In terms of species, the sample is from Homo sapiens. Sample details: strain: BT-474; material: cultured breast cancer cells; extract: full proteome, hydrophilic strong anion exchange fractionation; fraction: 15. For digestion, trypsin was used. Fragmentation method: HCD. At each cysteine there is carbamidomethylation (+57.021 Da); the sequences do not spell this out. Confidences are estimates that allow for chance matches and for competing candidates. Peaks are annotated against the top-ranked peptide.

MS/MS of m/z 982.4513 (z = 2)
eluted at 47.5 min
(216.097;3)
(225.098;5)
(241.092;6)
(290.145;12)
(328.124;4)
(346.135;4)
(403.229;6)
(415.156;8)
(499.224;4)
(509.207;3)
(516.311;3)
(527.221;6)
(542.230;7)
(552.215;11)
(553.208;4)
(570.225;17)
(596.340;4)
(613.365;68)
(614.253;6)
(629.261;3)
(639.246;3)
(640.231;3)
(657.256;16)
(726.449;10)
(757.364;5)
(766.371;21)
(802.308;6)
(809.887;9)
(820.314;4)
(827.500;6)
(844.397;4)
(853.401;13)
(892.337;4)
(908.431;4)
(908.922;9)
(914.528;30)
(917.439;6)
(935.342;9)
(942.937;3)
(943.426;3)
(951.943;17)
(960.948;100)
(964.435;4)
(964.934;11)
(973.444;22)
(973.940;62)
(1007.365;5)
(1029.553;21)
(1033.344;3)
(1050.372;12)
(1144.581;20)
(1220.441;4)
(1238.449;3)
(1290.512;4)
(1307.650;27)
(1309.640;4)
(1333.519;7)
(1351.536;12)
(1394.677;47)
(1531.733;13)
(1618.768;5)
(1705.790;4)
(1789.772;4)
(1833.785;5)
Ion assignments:
y2 +DR: 290.15
y3 +I: 403.23
y4 +L: 516.31
y5 +P: 613.37
y6 +L: 726.45
y7 +T: 827.50
y8 +S: 914.53
y9 +D: 1029.55
y10 +D: 1144.58
y11 +Y: 1307.65
y12 +S: 1394.68
y13 +H: 1531.73
y13²⁺: 766.37
y14 +S: 1618.77
y14²⁺: 809.89
y15 +S: 1705.79
y15²⁺: 853.40
y16²⁺ +Q: 917.44
b3 +(carb)-SQS: 346.14
b5 +SH: 570.23
b6 +S: 657.26
b7 +Y: 820.31
b8 +D: 935.34
b9 +D: 1050.37
b11 +ST: 1238.45
b12 +L: 1351.54
b16: 1789.77
y5-NH3: 596.34
y13-H2O²⁺: 757.36
y15-H2O²⁺: 844.40
y16-H2O²⁺: 908.43
y16-NH3²⁺: 908.92
b2-H2O: 241.09
b3-H2O: 328.12
b4-H2O: 415.16
b5-H2O: 552.22
b6-H2O: 639.25
b6-NH3: 640.23
b7-H2O: 802.31
b9-NH3: 1033.34
b11-H2O: 1220.44
b12-H2O: 1333.52
a5: 542.23
a6: 629.26
precursor-H2O²⁺: 973.44
precursor-NH3²⁺: 973.94
internal-QS: 216.10
internal-SH: 225.10
Leading candidate: (carb)-SQSSHSYDDSTLPLIDR 0.99
Modified residues: carbamylation on the N-terminus; Molecular formula: C81H126N24O33; Monoisotopic mass: 1962.8919 Da; Precursor error: -2.0 ppm; Explained intensity: 76%; Bonds covered: 16 of 16; Organism: Homo sapiens